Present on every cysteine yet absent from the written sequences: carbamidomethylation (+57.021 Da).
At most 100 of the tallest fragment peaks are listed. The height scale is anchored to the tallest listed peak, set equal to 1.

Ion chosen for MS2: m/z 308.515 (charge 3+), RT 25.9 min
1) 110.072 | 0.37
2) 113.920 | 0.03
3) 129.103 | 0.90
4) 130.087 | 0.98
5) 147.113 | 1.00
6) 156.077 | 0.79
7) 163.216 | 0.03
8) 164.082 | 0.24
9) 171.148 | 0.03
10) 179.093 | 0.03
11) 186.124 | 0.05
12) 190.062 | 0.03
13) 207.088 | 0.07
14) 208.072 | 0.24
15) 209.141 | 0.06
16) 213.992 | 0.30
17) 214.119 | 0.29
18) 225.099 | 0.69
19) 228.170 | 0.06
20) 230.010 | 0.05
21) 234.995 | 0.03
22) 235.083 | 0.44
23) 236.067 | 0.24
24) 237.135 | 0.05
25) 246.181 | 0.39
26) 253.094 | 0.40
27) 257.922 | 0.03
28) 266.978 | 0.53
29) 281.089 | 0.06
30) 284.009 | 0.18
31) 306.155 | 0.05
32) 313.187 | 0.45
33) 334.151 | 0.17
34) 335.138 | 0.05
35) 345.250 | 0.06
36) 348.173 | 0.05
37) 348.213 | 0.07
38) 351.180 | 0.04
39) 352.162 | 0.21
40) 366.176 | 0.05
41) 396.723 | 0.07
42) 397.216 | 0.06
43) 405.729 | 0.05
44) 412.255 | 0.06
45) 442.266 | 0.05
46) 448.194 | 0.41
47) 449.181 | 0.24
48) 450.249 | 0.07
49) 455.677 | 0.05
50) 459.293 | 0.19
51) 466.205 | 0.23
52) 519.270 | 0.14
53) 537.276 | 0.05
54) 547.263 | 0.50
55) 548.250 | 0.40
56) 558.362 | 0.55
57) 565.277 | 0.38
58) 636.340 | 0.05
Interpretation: LDHVNVVK - very high, 99%
Modified residues: none; Formula: C41H70N12O12; Explained intensity: 44%; Bond coverage: 7 of 7; From protein: Calcium/calmodulin-dependent protein kinase kinase 1 (CAMKK1, Q8N5S9); Location: 206-213; Neutral mass: 922.523 Da; Stretches of unproven order: none
Assigned peaks:
  110.07 Imm-H
  129.10 y1-H2O
  130.09 y1-NH3
  147.11 y1
  228.17 y2-H2O
  246.18 y2
  313.19 int VNV
  345.25 y3
  348.21 y6(2+)
  351.18 int HVN
  352.16 int DHV
  366.18 b3
  396.72 y7-H2O(2+)
  397.22 y7-NH3(2+)
  405.73 y7(2+)
  412.26 int VNVV
  442.27 y4-NH3
  450.25 int HVNV
  459.29 y4
  466.21 int DHVN
  558.36 y5

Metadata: The sample derives from Homo sapiens. Digestion of the proteins employed trypsin. Frag. method: HCD.